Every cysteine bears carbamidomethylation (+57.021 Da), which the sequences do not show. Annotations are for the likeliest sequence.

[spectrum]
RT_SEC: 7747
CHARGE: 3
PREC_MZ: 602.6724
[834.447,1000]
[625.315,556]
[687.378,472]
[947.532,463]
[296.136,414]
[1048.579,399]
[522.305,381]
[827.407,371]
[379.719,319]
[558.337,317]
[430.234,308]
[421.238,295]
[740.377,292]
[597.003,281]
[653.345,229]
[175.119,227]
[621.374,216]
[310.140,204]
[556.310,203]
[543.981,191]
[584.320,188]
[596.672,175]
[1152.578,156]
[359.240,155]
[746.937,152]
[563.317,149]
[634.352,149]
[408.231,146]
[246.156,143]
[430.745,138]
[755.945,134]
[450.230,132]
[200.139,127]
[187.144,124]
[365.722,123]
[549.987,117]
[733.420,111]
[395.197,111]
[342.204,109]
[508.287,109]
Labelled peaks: {"y1 +R": 175.119, "y2 +A": 246.156, "y3 +L": 359.240, "y5 +QA": 558.337, "y6 +E": 687.378, "y7 +F": 834.447, "y8 +L": 947.532, "y9 +T": 1048.579, "y13²⁺": 755.945, "y14³⁺ +H": 549.987, "b3 +TGH": 296.136, "b5 +VL": 508.287, "b6 +L": 621.374, "b7²⁺ +H": 379.719, "y10-H2O²⁺": 584.320, "y13-H2O²⁺": 746.937, "b8-H2O²⁺": 421.238, "precursor-H2O³⁺": 596.672, "precursor-NH3³⁺": 597.003}
Rank 1: TGHVLLHTLFEQALAR
How sure: 99%
PTMs: none | Bonds covered: 12 of 15 | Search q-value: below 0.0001
Likely interfering peptide: ASLGQVPPDLSSMYLAR (3+, m/z 602.31): y4 522.305, b6 556.310, y5 653.345, y6 740.377, y7 827.407, y10 1152.578

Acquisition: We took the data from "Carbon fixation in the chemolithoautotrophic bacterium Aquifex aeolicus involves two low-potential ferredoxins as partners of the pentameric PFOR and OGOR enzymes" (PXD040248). Biological source: Aquifex aeolicus. Sample conditions: strain: VF5; material: cells; medium: SME mineral medium with thiosulfate under H2/CO2; time: late exponential phase; extract: total protein extract (5% SDS), S-Trap digestion. Digest: trypsin. The mass spectrometer used was Q Exactive, with HCD as the fragmentation method.